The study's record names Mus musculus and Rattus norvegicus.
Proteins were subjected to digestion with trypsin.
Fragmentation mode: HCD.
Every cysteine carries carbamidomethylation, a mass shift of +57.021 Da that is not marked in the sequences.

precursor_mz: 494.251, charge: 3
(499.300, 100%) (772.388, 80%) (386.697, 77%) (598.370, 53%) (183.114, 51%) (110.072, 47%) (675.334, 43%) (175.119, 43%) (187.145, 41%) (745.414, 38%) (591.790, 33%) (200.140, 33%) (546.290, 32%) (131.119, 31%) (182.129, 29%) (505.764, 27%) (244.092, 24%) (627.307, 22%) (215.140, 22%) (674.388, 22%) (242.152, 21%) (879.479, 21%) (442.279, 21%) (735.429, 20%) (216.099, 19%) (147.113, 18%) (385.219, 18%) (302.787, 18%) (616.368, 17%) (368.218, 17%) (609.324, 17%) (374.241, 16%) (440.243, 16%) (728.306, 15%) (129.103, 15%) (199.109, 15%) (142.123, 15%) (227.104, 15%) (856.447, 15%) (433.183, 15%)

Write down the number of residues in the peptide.
15 residues.

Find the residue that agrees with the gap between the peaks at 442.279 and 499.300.
They sit 57.021 apart, and that matches glycine (G) (residue mass 57.021).

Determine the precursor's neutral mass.
It is 1479.731 Da, since (m/z − 1.00728) × 3 gives that value.

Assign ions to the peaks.
110.072 H immonium, 175.119 y1, 200.140 a2, 244.092 internal-AGD, 368.218 y7^2+, 433.183 b9-H2O^2+, 440.243 y9^2+, 442.279 y4, 499.300 y5, 505.764 y10^2+, 591.790 y12^2+, 598.370 y6, 627.307 y13^2+, 728.306 b8-H2O, 735.429 y7, 879.479 y9

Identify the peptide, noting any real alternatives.
QVAGDMGSHVGPGIR, probability 0.99

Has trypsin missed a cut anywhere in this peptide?
No missed cleavages.

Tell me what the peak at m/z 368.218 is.
The ion y7^2+ accounts for m/z 368.218: the last 7 residues (HVGPGIR), charge 2+.

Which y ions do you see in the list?
y1, y4, y5, y6, y7, y9, y10, y12 and y13.

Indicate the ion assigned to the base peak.
At m/z 499.300: y5, corresponding to the last 5 residues (GPGIR), charge 1+.